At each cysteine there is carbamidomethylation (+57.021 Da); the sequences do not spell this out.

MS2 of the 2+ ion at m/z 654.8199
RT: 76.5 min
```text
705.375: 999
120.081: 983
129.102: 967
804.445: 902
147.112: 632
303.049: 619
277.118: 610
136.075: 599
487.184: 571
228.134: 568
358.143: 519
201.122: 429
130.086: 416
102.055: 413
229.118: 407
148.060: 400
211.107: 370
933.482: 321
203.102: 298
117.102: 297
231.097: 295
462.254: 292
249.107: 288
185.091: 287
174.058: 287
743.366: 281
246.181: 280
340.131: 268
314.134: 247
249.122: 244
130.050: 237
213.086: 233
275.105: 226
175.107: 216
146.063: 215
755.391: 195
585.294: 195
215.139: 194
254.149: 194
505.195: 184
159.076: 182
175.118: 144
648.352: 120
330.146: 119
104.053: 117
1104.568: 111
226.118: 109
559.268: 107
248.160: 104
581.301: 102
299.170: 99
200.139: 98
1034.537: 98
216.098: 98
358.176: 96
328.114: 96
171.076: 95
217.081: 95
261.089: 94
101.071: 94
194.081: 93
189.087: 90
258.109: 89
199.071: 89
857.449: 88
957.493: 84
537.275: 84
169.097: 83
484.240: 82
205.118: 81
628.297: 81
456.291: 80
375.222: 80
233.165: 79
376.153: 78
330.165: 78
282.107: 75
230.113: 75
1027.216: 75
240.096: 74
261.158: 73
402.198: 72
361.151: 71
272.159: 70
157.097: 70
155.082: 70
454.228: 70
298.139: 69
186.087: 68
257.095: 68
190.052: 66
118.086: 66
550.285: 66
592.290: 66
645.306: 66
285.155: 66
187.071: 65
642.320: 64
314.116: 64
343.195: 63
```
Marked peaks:
| m/z | ion |
|---|---|
| 102.055 | E immonium |
| 104.053 | M immonium |
| 129.102 | y1-H2O |
| 130.086 | y1-NH3 |
| 146.063 | a1 |
| 147.112 | y1 |
| 174.058 | b1 |
| 246.181 | y2 |
| 257.095 | b2-H2O |
| 275.105 | b2 |
| 330.165 | TEV internal |
| 343.195 | VGSV internal |
| 358.143 | b3-H2O |
| 375.222 | y3 |
| 376.153 | b3 |
| 462.254 | y4 |
| 487.184 | b4-H2O |
| 505.195 | b4 |
| 648.352 | y6 |
| 705.375 | y7 |
| 804.445 | y8 |
| 933.482 | y9 |
| 1034.537 | y10 |
Call: [Acetyl]-MTTEVGSVSEVK
Estimated probability: 99%
Chemical formula: C54H93N13O22S; Theoretical neutral mass: 1307.6279 Da; Protein: Band 4.1-like protein 2 (EPB41L2, O43491); Residues: 1-12; Protein's organism: Homo sapiens; Measured neutral mass: 1307.625 Da; Order not fixed by the main ion series: S7-V8

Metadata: Taxonomy: Homo sapiens. Proteins were subjected to digestion with trypsin. The method of fragmentation was HCD.